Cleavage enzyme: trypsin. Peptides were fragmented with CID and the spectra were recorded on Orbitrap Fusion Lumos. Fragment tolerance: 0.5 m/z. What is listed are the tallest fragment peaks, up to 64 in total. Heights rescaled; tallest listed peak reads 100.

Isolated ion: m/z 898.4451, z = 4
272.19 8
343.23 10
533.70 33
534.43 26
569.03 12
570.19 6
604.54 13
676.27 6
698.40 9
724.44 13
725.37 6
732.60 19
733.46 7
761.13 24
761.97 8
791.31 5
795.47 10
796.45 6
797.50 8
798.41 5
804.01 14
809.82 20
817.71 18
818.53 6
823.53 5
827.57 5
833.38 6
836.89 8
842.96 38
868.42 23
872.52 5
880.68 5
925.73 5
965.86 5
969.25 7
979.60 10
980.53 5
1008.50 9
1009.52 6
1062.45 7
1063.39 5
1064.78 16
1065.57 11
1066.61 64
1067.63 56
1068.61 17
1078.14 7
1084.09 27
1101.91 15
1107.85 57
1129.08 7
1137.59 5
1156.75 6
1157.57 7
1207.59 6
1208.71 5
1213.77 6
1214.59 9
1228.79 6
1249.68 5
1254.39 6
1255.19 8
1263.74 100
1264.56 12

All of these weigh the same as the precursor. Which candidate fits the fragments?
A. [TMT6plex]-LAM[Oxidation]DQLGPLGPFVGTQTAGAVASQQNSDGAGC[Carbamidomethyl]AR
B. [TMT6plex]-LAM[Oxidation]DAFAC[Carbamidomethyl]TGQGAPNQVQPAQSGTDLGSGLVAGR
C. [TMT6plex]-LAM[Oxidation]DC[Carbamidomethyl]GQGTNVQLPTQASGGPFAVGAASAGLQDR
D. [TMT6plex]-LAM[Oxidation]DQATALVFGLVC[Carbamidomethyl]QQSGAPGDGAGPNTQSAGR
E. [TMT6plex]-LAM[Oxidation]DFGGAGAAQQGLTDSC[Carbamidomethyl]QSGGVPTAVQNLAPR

Best fit: E
Matched fragment ions of the b and y series: 4 for A, 4 for B, 6 for C, 5 for D and 19 for E.

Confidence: near certain
Fragment matches:
y2 272.19
y6 698.40
y7 797.50
y8 868.42
y10 1066.61
y19++ 979.60
y21++ 1064.78
y25++ 1263.74
b4 676.27
b5 823.53
b8 1008.50
b10++ 569.03
b11 1207.59
b11++ 604.54
b13++ 732.60
b14++ 761.13
b21++ 1156.75
b23++ 1213.77
a5 795.47
y3 or b1 343.23
y10++ or b9++ 533.70
y7 isotope 798.41
b8 isotope 1009.52
b11 isotope 1208.71